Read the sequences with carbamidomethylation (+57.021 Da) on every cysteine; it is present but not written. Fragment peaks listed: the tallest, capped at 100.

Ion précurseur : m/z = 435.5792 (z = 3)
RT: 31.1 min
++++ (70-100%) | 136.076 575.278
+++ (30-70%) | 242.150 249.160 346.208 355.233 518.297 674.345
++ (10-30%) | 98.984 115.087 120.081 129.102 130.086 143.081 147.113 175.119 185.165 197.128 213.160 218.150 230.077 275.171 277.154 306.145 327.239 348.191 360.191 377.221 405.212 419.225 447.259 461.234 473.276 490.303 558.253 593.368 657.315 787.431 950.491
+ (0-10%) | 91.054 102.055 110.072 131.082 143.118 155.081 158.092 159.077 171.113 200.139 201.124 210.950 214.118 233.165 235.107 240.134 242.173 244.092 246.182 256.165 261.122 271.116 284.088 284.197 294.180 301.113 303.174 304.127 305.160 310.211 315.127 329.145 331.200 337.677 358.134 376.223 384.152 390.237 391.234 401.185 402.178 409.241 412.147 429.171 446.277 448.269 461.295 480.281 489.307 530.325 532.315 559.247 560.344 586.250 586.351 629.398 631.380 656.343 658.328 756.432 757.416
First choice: AAVIYIVNDAGAK, 0.99
PTMs: none; Elemental formula: C59H97N15O18; Mass error: +1.7 ppm; Backbone bonds with an ion: 11 of 12; Protein match: Uncharacterized protein (NEZAVI_LOCUS3164, A0A9P0E7K1); Measured neutral mass: 1303.716 Da; Residues the ladder does not order: none
Matched peaks: y6 575.278; imm(Y) 136.076; y7 674.345; b3 242.150; y4 346.208; b4 355.233; internal IY-CO 249.160; b5 518.297; y5 461.234; a2 115.087; y3 275.171; internal IY 277.154; y1-H2O 129.102; y1 147.113; internal VI-CO 185.165; a5 490.303; b2 143.081; y6-NH3 558.253; y1-NH3 130.086; y8 787.431; internal VI 213.160; y9 950.491; a4 327.239; internal ND 230.077; y2 218.150; internal AVIY 447.259; y7-NH3 657.315; internal VIY 376.223; internal AV-CO 143.118; internal AVI 284.197; internal NDAG 358.134; b6 631.380; internal IYI 390.237; y2-H2O 200.139; internal NDA 301.113; internal DAG 244.092; internal VN 214.118; internal AV 171.113; y2-NH3 201.124; y7²⁺ 337.677; internal VND 329.145; internal DAGA 315.127; internal VIYI 489.307

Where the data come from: The analysed material came from Nezara viridula. The sample: material: salivary glands; sex and stage: mature female; extract: soluble protein extract, trypsin digest. Proteolysis was carried out with trypsin. The mass spectrometer used for acquisition was Q Exactive Plus.